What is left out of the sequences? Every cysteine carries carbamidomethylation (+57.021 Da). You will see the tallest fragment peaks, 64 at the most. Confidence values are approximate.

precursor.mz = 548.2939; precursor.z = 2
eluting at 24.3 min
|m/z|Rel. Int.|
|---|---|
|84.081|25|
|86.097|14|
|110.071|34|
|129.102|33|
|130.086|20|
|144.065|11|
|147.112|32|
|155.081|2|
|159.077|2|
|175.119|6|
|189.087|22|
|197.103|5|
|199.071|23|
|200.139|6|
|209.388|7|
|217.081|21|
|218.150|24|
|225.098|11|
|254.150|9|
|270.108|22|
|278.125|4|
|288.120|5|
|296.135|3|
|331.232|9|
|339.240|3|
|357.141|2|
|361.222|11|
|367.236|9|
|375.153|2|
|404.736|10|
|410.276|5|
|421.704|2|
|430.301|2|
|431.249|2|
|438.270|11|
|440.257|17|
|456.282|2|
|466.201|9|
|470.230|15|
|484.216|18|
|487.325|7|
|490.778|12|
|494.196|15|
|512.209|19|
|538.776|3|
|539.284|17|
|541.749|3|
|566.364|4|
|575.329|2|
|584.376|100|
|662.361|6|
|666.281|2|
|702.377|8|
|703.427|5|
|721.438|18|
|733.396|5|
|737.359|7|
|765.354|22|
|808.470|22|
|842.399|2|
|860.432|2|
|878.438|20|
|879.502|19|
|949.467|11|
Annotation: y6 = 584.376, imm H = 110.071, y1-H2O = 129.102, y1 = 147.112, imm K-NH3 = 84.081, y2 = 218.150, b2-H2O = 199.071, a2 = 189.087, b3-H2O = 270.108, b8 = 765.354, y8 = 808.470, b2 = 217.081, y1-NH3 = 130.086, b9 = 878.438, y9 = 879.502, b5 = 512.209, y7 = 721.438, a5 = 484.216, y9^2 = 440.257, p-H2O^2 = 539.284, b5-H2O = 494.196, imm L/I = 86.097, y10^2 = 490.778, b10 = 949.467, internal SH = 225.098, y7^2 = 361.222, internal PGVLA = 438.270, y8^2 = 404.736, y3 = 331.232, internal PGVL = 367.236, internal PGV = 254.150, y5 = 487.325, a8 = 737.359, y2-H2O = 200.139, b3 = 288.120, internal SH-CO = 197.103, b6-H2O^2 = 296.135, y9-H2O^2 = 431.249, b4 = 375.153, b4-H2O = 357.141, internal AS = 159.077, b7 = 666.281, y4 = 430.301, internal PG = 155.081, b9-H2O = 860.432
Best candidate: DTASHPGVLAK
Confidence in the match: 0.99
Modifications: none
Precursor error: +1.1 ppm
Matched intensity: 87%
Bond coverage: 10 of 10
Protein match: Short-chain dehydrogenase (RAM_01160, A0A9R0NQF9)
Residues: 69-79
Neutral mass: 1094.573 Da

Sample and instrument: Taxonomy: Amycolatopsis mediterranei S699. Experimental condition: material: cells. Peptides were produced with trypsin as the protease. Which instrument? Q Exactive.